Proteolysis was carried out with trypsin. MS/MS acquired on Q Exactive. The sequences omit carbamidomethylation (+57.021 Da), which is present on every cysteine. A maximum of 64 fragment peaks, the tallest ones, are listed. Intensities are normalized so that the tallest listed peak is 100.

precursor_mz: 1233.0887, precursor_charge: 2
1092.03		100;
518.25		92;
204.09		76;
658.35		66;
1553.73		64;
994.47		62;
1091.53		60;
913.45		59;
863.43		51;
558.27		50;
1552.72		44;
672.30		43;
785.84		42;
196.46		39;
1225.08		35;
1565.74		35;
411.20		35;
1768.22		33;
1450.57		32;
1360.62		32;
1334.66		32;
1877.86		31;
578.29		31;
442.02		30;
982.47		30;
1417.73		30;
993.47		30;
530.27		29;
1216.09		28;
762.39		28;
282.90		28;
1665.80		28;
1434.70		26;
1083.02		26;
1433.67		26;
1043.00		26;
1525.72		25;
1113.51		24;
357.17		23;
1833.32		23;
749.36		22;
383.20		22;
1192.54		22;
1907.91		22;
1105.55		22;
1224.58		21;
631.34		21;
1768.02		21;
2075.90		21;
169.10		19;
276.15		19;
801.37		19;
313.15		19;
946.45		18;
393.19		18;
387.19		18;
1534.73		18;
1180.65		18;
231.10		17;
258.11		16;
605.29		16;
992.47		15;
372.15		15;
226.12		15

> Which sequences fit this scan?
ATTHFNQLSMTQLETMINQEK
Certainty: near certain, 99%

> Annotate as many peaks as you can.
276.15 y2
518.25 y4
631.34 y5
762.39 y6
863.43 y7
992.47 y8
1105.55 y9
1334.66 y11
1552.72 y13
1665.80 y14
1907.91 y16
411.20 b4
558.27 b5
672.30 b6
913.45 b8
1360.62 b12
387.19 y3-NH3
1534.73 y13-H2O
393.19 b4-H2O
982.47 b9-H2O
1113.51 b10-H2O
383.20 a4
530.27 a5
1224.58 precursor-NH3^2
372.15 NQE internal
1225.08 precursor-NH3^2 M+1
1553.73 y13 M+1

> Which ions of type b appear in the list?
b4, b5, b6, b8 and b12.

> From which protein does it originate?
Neoverrucotoxin subunit beta-like (LOC115571480, A0A671Y352), residues 106 to 126.

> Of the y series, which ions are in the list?
y2, y4, y5, y6, y7, y8, y9, y11, y13, y14 and y16.